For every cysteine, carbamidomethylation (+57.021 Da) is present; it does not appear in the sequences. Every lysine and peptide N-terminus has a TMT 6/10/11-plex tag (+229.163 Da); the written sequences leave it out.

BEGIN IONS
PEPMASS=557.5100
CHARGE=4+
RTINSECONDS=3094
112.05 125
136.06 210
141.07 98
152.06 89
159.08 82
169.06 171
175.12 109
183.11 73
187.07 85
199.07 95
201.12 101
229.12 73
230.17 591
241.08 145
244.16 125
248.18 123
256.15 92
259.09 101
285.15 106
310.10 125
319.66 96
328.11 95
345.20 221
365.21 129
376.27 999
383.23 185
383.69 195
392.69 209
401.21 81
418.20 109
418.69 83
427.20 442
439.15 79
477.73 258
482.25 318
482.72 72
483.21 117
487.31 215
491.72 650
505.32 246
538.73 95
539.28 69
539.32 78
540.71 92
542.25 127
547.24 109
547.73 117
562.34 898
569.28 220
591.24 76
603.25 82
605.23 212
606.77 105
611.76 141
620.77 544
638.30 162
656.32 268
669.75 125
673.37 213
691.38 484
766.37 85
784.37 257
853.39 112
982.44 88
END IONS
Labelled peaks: int. EG-CO 159.08; int. EG-H2O 169.06; int. EG 187.07; int. EV-CO 201.12; int. EV 229.12; whole tag 230.17; int. EE-H2O 241.08; y2-H2O²⁺ 244.16; int. EE 259.09; b3²⁺ 285.15; b4-H2O²⁺ 319.66; b1 345.20; y1 376.27; b5-H2O²⁺ 383.69; b5²⁺ 392.69; b6-H3PO4²⁺ 427.20; b2 482.25; y2-H2O 487.31; b7-H3PO4²⁺ 491.72; y2 505.32; b7²⁺ 540.71; y3 562.34; b3 569.28; b8²⁺ 605.23; b9-H3PO4²⁺ 620.77; b4-H2O 638.30; b4 656.32; b9²⁺ 669.75; y4-H2O 673.37; y4 691.38; b5-H2O 766.37; b5 784.37; b6-H3PO4 853.39; b7-H3PO4 982.44
Assignment: DHSSQS(ph)EEEVVEGEK [95%]; or DHSS(ph)QSEEEVVEGEK [5%]
Localization is not certain.
Precursor mass error: +0.6 ppm | Matched intensity: 73% | Cleavages seen: 12 of 14 | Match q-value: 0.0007 | From protein: BCL2/adenovirus E1B 19 kDa protein-interacting protein 3-like (BNIP3L, O60238) | Protein's organism: Homo sapiens | Observed mass: 2226.011 Da | Stretches of unproven order: S6-E7

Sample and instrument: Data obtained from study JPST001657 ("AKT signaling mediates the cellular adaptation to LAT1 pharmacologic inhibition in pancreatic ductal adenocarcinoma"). Sample source (organism): Homo sapiens. Digestion: trypsin. Instrument: Q Exactive.